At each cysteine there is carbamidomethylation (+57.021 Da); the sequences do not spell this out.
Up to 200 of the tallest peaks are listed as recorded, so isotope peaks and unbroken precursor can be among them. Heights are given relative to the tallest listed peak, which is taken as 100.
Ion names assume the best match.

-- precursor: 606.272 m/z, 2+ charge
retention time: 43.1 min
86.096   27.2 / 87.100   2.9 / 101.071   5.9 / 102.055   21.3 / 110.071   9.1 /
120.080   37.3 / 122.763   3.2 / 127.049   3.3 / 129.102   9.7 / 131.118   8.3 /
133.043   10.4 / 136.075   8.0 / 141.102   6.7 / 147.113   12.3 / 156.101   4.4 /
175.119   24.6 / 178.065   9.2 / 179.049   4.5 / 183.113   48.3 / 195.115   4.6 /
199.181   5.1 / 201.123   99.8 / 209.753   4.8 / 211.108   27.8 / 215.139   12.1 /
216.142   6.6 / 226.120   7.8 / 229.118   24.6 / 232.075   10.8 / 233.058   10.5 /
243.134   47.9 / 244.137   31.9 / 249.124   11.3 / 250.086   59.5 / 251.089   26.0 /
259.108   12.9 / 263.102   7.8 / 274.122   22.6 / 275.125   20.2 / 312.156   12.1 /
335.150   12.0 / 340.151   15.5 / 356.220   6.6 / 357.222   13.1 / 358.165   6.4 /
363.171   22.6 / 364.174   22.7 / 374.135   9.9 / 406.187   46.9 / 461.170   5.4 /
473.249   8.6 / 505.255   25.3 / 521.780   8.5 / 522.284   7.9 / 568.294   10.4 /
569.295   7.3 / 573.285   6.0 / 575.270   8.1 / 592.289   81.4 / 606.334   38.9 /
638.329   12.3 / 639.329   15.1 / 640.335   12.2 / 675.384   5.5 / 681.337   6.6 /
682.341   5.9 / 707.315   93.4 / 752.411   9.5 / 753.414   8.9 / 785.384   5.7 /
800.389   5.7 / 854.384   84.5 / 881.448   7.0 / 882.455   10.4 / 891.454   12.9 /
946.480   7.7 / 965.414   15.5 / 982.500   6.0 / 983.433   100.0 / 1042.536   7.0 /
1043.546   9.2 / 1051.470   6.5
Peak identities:
175.119,y1+
335.150,y2+
406.187,y3+
505.255,y4+
592.289,y5+
707.315,y6+
854.384,y7+
983.433,y8+
229.118,b2+
358.165,b3+
965.414,y8-H2O+
211.108,b2-H2O+
340.151,b3-H2O+
102.055,a1+
201.123,a2+
232.075,internal AC
263.102,internal FD
120.080,imm(F)
133.043,imm(C(cam))
Rank 1: EVEFDSVACR (confidence 0.99)
Chemical formula: C50H78N14O19S
Calculated mass: 1210.5288 Da
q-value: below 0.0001
Species: Toxoplasma gondii
Neutral mass: 1210.529 Da
Residues the ladder does not order: E1-V2

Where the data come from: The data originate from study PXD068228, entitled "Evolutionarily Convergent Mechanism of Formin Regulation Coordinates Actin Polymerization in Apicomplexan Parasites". The sample was obtained from Toxoplasma gondii ME49. Sample conditions: strain: ME49; extract: in-gel tryptic digest. Proteins were subjected to digestion with trypsin. Which instrument? Orbitrap Eclipse.